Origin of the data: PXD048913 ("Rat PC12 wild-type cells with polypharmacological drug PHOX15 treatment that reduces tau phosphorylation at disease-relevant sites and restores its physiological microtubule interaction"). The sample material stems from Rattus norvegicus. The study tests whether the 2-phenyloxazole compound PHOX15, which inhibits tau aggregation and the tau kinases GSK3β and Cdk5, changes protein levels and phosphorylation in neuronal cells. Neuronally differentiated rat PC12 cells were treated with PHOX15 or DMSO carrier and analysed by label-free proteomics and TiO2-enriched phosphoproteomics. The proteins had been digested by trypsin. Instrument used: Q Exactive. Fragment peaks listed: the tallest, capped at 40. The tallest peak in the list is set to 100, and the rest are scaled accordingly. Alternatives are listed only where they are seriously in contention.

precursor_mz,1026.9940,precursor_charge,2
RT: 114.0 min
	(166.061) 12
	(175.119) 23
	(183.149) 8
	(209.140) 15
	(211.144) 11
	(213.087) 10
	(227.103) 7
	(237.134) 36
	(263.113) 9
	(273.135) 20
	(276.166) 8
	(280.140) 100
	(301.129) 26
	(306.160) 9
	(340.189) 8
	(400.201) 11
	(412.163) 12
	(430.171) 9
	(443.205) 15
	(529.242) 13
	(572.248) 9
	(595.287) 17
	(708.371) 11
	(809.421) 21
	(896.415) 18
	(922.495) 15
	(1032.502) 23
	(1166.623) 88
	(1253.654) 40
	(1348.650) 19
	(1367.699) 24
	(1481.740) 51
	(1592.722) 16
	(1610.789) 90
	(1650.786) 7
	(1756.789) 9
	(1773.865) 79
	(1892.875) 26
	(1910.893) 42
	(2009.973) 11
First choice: [Carbamyl]-VHYENNSPFLTITSMTR - 85%
Chemical formula: C89H137N25O29S | Monoisotopic mass: 2051.9735 Da | Share of listed intensity explained: 74% | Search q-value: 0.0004 | Protein match: Dolichyl-diphosphooligosaccharide--protein glycosyltransferase subunit 1 (Rpn1, P07153) | Species: Rattus norvegicus | Neutral mass: 2051.973 Da
Labelled peaks: 175.12 (y1), 276.17 (y2), 595.29 (y5), 708.37 (y6), 809.42 (y7), 922.50 (y8), 1166.62 (y10), 1253.65 (y11), 1367.70 (y12), 1481.74 (y13), 1610.79 (y14), 1773.87 (y15), 1910.89 (y16), 280.14 (b2), 443.21 (b3), 572.25 (b4), 1892.88 (y16-H2O), 273.14 (int. HY-CO), 301.13 (int. HY), 412.16 (int. HYE-H2O), 430.17 (int. HYE)